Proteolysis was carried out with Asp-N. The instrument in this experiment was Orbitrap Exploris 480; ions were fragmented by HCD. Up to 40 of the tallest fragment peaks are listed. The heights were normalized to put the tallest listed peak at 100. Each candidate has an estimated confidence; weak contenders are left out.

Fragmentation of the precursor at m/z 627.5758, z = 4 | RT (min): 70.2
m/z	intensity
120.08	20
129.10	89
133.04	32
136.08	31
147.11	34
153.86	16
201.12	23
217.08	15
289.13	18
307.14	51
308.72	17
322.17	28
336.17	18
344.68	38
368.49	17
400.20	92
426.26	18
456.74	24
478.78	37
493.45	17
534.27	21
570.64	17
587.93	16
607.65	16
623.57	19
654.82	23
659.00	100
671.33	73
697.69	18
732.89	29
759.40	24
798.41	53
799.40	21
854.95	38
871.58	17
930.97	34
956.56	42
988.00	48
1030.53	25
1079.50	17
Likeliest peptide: DRVYHQLMGHRPQLENLLC[Carbamidomethyl]K
Probability correct: 90%
PTMs: carbamidomethylation on C19
Molecular formula: C108H175N35O30S2
Monoisotopic mass: 2506.2686 Da
Mass error: +2.2 ppm
Bond coverage: 9 of 19
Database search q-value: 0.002
Neutral mass: 2506.274 Da
Termini: one end was not made by the enzyme
Order not fixed by the main ion series: D1-Y4, G9-E15
Fragment ions: 147.11 = y1+ | 307.14 = y2+ | 732.89 = y12++ | 798.41 = y13++ | 854.95 = y14++ | 534.27 = b4+ | 671.33 = b5+ | 336.17 = b5++ | 400.20 = b6++ | 456.74 = b7++ | 930.97 = b15++ | 988.00 = b16++ | 659.00 = b16+++ | 129.10 = y1-H2O+ | 289.13 = y2-H2O+ | 133.04 = imm. C(cam) | 136.08 = imm. Y